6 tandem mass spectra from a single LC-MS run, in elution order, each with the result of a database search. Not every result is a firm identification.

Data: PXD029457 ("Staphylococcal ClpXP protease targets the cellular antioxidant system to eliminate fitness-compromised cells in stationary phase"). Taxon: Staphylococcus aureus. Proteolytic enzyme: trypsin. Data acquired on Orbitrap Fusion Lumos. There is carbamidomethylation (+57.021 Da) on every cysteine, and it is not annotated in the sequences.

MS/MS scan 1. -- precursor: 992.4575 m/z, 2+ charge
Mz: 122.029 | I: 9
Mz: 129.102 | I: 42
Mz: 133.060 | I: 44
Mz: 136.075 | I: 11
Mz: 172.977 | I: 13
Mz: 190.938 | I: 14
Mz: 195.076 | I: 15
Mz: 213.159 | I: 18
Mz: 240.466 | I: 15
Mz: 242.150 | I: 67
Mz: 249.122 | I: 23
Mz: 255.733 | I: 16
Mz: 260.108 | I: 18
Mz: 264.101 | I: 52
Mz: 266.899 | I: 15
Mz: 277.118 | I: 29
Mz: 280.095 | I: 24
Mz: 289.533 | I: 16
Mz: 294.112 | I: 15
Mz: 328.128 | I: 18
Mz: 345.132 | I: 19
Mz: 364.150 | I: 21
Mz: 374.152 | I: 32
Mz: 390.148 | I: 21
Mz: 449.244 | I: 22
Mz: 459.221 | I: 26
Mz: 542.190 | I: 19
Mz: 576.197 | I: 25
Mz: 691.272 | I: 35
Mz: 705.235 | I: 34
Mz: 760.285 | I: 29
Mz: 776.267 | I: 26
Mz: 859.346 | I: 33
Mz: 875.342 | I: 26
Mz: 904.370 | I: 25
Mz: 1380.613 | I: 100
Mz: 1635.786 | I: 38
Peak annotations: 133.060 y1 | 249.122 a2 | 264.101 y2 | 277.118 b2 | 364.150 b3 | 374.152 y3-H2O | 459.221 b4-H2O | 576.197 internal PM[Oxidation]DSE | 705.235 internal PM[Oxidation]DSEE
Peptide candidates:
  EFSLKPM[Oxidation]DSEEAVLQMN, 85%

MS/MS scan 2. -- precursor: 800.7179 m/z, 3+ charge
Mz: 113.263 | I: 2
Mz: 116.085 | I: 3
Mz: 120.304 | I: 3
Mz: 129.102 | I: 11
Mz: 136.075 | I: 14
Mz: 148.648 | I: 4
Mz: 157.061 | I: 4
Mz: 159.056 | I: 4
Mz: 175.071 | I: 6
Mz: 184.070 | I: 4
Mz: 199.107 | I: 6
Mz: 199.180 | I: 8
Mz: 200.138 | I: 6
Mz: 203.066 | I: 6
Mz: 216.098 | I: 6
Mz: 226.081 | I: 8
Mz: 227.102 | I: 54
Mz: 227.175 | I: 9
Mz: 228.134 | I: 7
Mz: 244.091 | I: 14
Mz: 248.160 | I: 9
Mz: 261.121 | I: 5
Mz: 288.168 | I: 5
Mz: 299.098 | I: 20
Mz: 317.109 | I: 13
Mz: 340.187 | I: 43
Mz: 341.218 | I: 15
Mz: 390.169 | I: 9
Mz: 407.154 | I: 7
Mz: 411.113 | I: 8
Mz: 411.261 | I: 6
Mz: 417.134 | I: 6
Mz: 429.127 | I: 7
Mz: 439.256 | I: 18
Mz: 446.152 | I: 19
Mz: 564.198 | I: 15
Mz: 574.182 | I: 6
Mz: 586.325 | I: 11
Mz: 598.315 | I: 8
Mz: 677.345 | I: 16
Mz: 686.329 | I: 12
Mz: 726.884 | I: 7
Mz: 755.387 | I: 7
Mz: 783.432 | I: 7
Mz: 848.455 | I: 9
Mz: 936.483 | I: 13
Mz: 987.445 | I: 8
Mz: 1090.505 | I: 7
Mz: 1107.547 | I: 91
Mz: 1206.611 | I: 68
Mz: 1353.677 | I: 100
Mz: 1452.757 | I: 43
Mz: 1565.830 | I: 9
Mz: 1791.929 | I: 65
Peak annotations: 129.102 y1-H2O | 136.075 Imm-Y | 175.071 a2 | 199.107 internal PE-CO | 203.066 b2 | 216.098 internal NE-CO | 226.081 internal NE-H2O | 227.102 internal PE | 244.091 internal NE | 248.160 y2 | 261.121 internal YP | 299.098 b3-H2O | 317.109 b3 | 340.187 internal PEI | 390.169 internal EYP | 407.154 internal NEY | 429.127 b4-NH3 | 439.256 internal PEIV | 446.152 b4 | 586.325 internal PEIVF | 677.345 y12^2 | 686.329 y6 | 726.884 y13^2 | 783.432 y14^2 | 936.483 y8 | 1090.505 y10-NH3 | 1107.547 y10 | 1206.611 y11 | 1353.677 y12 | 1452.757 y13 | 1565.830 y14 | 1791.929 y16
Peptide candidates:
  N[Deamidated]SNEYPEIVFVGNHLSSTYTK, 60%
  NSN[Deamidated]EYPEIVFVGNHLSSTYTK, 35%
The doubt is over which residue is modified.

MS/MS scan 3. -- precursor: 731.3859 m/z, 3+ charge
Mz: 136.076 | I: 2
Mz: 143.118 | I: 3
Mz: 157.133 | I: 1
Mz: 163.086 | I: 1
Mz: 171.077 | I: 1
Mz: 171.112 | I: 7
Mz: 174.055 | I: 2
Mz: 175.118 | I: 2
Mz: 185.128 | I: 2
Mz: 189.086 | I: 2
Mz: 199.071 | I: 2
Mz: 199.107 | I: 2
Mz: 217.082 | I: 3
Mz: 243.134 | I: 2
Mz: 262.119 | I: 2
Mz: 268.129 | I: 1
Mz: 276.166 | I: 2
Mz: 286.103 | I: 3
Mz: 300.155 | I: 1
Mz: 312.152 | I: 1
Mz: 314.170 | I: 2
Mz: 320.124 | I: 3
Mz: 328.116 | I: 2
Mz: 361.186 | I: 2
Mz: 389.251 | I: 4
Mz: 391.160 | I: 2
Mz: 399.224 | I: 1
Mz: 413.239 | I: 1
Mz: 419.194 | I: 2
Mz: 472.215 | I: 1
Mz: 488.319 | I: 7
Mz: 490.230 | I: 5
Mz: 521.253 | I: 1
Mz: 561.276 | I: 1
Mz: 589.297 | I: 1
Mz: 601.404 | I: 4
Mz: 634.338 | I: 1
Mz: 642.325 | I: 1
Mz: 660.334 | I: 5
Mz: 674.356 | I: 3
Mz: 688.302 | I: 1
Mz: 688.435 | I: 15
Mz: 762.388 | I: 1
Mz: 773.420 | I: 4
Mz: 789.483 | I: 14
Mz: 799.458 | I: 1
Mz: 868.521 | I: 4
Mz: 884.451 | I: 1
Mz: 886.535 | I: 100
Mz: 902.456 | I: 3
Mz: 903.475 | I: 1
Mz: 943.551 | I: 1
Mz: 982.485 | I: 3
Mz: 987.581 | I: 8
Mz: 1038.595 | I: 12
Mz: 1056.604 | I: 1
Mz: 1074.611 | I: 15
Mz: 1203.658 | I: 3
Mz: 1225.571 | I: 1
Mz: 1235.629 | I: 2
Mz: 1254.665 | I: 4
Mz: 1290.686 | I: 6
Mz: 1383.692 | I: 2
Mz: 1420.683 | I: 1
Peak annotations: 143.118 a2 | 157.133 internal AL-CO | 171.077 internal ST-H2O | 171.112 b2 | 175.118 y1 | 185.128 internal AL | 189.086 internal ST | 199.071 internal ES-H2O | 199.107 internal TP | 217.082 internal ES | 243.134 internal LE | 262.119 internal AW[Trp->Kynurenin] | 276.166 y2 | 300.155 internal EVA | 314.170 internal ALE | 320.124 internal W[Trp->Kynurenin]E | 361.186 b3 | 389.251 y3 | 391.160 internal AW[Trp->Kynurenin]E | 399.224 internal PTSL | 413.239 internal EVAL | 419.194 internal W[Trp->Kynurenin]EV | 472.215 b4-H2O | 488.319 y4 | 490.230 b4 | 589.297 b5 | 601.404 y5 | 642.325 b6-H2O | 660.334 b6 | 688.435 y6 | 773.420 b7 | 789.483 y7 | 868.521 y8-H2O | 884.451 b8-H2O | 886.535 y8 | 902.456 b8 | 987.581 y9 | 1056.604 y10-H2O | 1074.611 y10 | 1203.658 y11 | 1290.686 y12
Peptide candidates:
  VAW[Trp->Kynurenin]EVALESESTPTSLVLTR, 90%

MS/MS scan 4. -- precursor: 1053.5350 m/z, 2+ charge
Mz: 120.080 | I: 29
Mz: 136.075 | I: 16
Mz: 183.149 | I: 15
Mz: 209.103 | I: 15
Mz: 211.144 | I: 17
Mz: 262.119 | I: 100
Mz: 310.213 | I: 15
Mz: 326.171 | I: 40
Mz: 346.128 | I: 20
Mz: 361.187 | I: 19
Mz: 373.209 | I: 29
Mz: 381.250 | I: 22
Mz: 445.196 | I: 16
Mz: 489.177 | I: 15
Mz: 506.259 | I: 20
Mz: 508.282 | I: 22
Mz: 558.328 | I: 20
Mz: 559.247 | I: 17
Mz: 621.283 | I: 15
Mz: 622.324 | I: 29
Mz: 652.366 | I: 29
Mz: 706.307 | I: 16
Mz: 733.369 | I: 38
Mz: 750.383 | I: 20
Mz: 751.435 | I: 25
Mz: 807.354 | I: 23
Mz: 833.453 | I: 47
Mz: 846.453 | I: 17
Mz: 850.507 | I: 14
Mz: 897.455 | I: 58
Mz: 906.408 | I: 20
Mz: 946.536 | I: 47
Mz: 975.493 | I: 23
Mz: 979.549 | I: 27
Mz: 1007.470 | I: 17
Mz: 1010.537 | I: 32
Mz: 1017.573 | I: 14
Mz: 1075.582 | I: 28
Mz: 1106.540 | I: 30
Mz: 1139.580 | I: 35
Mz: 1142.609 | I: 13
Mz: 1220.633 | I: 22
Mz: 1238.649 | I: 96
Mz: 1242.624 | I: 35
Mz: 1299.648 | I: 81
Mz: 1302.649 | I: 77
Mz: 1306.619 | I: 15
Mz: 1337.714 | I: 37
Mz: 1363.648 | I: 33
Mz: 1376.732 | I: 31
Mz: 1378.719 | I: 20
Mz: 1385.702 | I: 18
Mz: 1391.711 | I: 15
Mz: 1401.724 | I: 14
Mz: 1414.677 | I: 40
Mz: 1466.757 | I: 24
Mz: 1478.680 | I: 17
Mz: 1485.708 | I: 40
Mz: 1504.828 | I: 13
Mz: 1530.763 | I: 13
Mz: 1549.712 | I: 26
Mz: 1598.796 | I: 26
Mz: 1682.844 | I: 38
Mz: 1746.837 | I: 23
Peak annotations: 120.080 Imm-F | 506.259 y6 | 621.283 y7 | 807.354 y9 | 1007.470 y11 | 1106.540 y12 | 1391.711 y15
Peptide candidates:
  EFPIDITAIVTVADN[Deamidated]GGSTGK, 85%

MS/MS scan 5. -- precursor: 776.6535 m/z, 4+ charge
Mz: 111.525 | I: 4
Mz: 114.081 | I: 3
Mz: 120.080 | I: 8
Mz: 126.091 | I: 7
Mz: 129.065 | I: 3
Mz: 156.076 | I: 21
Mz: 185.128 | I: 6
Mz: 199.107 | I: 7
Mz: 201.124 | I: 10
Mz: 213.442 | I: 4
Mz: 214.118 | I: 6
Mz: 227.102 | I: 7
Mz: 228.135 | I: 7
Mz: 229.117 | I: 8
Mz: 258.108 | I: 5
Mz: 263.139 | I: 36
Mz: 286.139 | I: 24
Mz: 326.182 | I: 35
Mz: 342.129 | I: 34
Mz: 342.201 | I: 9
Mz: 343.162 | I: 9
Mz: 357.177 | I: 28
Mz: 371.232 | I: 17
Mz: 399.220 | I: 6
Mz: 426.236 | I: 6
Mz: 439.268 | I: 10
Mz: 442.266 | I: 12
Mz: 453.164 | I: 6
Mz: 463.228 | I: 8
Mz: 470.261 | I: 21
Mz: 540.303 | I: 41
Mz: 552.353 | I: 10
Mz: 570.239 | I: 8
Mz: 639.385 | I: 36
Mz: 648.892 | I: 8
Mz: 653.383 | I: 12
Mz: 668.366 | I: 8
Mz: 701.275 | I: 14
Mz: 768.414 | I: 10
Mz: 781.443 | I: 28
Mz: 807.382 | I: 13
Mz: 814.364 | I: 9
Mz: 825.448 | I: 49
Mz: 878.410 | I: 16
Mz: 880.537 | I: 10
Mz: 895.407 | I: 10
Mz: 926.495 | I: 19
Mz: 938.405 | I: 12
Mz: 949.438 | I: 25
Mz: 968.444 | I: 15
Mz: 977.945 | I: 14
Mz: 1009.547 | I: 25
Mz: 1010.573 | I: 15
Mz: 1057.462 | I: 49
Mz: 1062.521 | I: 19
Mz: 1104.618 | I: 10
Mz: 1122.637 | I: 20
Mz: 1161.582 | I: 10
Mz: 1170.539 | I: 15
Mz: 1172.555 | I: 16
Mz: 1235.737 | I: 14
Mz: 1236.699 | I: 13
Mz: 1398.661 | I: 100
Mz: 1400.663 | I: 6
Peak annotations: 126.091 Imm-K(ac)-NH3 | 156.076 y1 | 185.128 internal LA | 199.107 internal PT | 201.124 internal SL | 214.118 internal NV | 227.102 internal PE | 228.135 internal LN | 229.117 internal DL | 258.108 internal EQ | 286.139 b3 | 326.182 y2 | 342.129 internal PED | 342.201 internal LLD | 343.162 internal NVE | 357.177 internal VEQ | 371.232 a4 | 399.220 b4 | 439.268 y3 | 442.266 a5 | 470.261 b5 | 540.303 internal PTLLD | 552.353 y4 | 639.385 y5 | 653.383 internal PTLLDL | 668.366 b7 | 768.414 y6 | 781.443 b8 | 825.448 y7 | 926.495 y8 | 1009.547 b10 | 1104.618 b11-H2O | 1122.637 b11 | 1172.555 y10 | 1235.737 b12 | 1398.661 y12
Peptide candidates:
  LGDLAPTLLDLLNVEQPEDMTGESLIK[Acetyl]H, 90%

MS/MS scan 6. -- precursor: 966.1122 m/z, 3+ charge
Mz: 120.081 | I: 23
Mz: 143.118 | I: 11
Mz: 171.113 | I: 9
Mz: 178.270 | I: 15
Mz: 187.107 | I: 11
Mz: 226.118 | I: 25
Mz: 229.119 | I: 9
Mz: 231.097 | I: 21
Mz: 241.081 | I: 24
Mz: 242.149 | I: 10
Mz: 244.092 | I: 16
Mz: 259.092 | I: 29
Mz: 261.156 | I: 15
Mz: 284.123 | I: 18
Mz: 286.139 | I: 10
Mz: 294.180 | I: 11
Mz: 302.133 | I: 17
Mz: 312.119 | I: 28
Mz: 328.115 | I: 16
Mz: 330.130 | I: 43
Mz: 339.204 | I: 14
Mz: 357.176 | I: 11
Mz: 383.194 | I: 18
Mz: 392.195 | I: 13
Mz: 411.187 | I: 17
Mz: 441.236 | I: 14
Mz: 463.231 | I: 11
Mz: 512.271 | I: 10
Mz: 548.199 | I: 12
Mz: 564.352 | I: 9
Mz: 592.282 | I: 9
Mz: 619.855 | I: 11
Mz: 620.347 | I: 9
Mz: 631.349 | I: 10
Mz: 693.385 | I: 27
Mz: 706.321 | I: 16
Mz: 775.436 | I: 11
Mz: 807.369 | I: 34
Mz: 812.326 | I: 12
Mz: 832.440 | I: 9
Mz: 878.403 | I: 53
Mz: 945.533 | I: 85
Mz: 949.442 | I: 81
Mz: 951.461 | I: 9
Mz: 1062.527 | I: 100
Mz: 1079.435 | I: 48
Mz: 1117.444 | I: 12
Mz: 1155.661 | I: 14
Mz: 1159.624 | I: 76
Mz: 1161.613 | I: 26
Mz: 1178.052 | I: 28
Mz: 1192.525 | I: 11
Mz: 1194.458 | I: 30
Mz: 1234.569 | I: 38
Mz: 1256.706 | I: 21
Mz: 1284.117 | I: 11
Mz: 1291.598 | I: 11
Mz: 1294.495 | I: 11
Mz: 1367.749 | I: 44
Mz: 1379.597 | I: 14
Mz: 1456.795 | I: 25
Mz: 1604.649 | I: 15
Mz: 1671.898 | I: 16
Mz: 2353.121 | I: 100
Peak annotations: 143.118 internal AV-CO | 171.113 internal AV | 229.119 internal DI | 231.097 a2 | 241.081 b2-H2O | 242.149 internal LQ | 244.092 internal QD | 259.092 b2 | 261.156 y2 | 286.139 internal AVD | 302.133 a3 | 312.119 b3-H2O | 330.130 b3 | 357.176 internal LQD | 383.194 internal AVDP | 392.195 y3 | 411.187 b4-H2O | 463.231 y4 | 592.282 y5 | 706.321 y6 | 807.369 y7 | 878.403 y8 | 949.442 y9 | 1062.527 y10 | 1117.444 b10-H2O | 1161.613 y11 | 1234.569 y22^2 | 1284.117 y23^2 | 1604.649 b14-H2O | 2353.121 y21
Peptide candidates:
  EEAVDPDDIEMLQDLVLAATNEAMNK plus a sodium ion in place of a proton (+21.982 Da), site not determined, 90%